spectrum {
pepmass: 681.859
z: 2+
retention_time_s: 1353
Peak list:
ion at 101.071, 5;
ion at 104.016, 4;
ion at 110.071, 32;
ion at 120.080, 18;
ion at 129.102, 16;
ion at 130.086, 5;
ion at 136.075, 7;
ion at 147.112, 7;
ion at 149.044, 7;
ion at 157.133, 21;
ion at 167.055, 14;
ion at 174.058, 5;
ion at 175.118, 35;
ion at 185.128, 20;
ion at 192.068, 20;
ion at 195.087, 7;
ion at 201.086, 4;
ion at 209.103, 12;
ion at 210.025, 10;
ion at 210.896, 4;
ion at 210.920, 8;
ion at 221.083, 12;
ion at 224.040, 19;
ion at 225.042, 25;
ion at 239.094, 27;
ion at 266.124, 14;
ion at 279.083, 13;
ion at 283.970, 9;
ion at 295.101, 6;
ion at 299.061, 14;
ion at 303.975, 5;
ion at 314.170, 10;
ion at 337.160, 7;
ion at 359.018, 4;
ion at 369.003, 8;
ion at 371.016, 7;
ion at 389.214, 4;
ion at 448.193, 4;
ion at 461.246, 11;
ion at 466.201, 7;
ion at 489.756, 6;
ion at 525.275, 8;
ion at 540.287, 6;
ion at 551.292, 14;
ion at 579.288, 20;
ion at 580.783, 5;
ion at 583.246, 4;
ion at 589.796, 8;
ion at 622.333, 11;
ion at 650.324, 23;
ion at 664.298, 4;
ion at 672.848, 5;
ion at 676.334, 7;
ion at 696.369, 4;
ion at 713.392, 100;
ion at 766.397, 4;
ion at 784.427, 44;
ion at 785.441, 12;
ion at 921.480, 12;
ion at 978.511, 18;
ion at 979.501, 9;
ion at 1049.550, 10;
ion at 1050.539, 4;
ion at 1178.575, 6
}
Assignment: ALEAGHAPAGVVDR
Conf.: 0.99
Could also be: none found
Explained intensity: 57% | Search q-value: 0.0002 | Neutral mass: 1361.703 Da
Matched peaks:
110.071,imm. H
157.133,a2
175.118,y1
185.128,b2
195.087,internal GH
201.086,internal EA
209.103,internal HA
266.124,internal AGH
314.170,b3
337.160,internal AGHA
389.214,y3
461.246,y9²⁺
489.756,y10²⁺
525.275,y11²⁺
551.292,a6
579.288,b6
589.796,y12²⁺
622.333,a7
650.324,b7
672.848,p-H2O²⁺
696.369,y7-NH3
713.392,y7
784.427,y8
921.480,y9
978.511,y10
1049.550,y11
1178.575,y12

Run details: Digest: trypsin. Data were collected on Q Exactive HF.